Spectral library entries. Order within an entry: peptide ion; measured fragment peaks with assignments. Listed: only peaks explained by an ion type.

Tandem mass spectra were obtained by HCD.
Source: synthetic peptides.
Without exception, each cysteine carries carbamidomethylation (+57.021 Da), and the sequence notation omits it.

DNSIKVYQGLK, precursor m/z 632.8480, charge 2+
129.102 14 y1-H2O
130.086 6 y1-NH3
147.113 24 y1
230.077 18 b2
260.196 5 y2
289.114 5 a3
299.098 23 b3-H2O
317.109 31 b3
317.218 15 y3
402.198 4 b7-NH3^2
412.182 17 b4-H2O
418.255 3 y7^2
430.192 9 b4
445.276 6 y4
474.797 6 y8^2
509.308 3 y9-H2O^2
518.313 30 y9^2
541.262 4 b5-NH3
566.824 6 y10-NH3^2
575.335 85 y10^2
608.340 25 y5
623.843 51 precursor-H2O^2
624.337 100 precursor-NH3^2
657.356 13 b6
707.408 35 y6
835.503 56 y7
948.478 5 b8
948.587 15 y8
1005.501 11 b9
1035.622 11 y9
1118.586 12 b10
Conf.: very strong, 99%

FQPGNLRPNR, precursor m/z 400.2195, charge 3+
112.087 2 immonium R-NH3
120.081 53 immonium F
155.082 3 internal PG
175.119 9 y1
226.118 2 internal QP
259.108 6 b2-NH3
269.124 4 internal PGN
276.134 5 b2
308.509 2 y8^3
328.204 2 y5^2
345.192 3 a3
369.187 2 y3-NH3
385.224 2 y6^2
386.214 8 y3
413.735 8 y7^2
453.749 17 y8-NH3^2
462.262 100 y8^2
517.778 8 y9-NH3^2
525.290 3 y4-NH3
538.310 2 internal PGNLR
638.372 2 y5-NH3
752.416 3 y6-NH3
809.437 8 y7-NH3
Conf.: very strong, 99%

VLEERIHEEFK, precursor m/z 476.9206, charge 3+
129.103 2 y1-H2O
147.113 2 y1
185.165 34 a2
213.160 17 b2
294.182 9 y2
423.224 1 y3
439.249 2 b7^2
443.899 6 y10^3
470.919 4 precursor-H2O^3
471.252 4 precursor-H2O^3 iso1
479.757 2 y7^2
503.770 1 b8^2
544.281 11 y8^2
552.267 2 y4
568.292 11 b9^2
599.798 6 y9-H2O^2
608.802 100 y9^2
641.827 2 b10^2
656.340 1 y10-H2O^2
665.345 51 y10^2
Conf.: very strong, 99%

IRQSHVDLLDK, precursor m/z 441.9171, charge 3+
110.071 8 immonium H
129.102 26 y1-H2O
130.086 23 y1-NH3
147.113 37 y1
229.118 7 internal DL
262.140 27 y2
302.669 7 b5-H2O^2
311.674 62 b5^2
361.209 24 b6^2
375.224 11 y3
418.722 100 b7^2
420.233 7 y7^2
435.914 31 precursor-H2O^3
436.242 23 precursor-NH3^3
457.228 5 internal DLLD
475.264 64 b8^2
485.283 12 b4
488.308 17 y4
531.806 16 b9^2
589.319 89 b10^2
603.334 55 y5
622.342 48 b5
702.403 38 y6
721.410 8 b6
836.434 6 b7
Conf.: very strong, 99%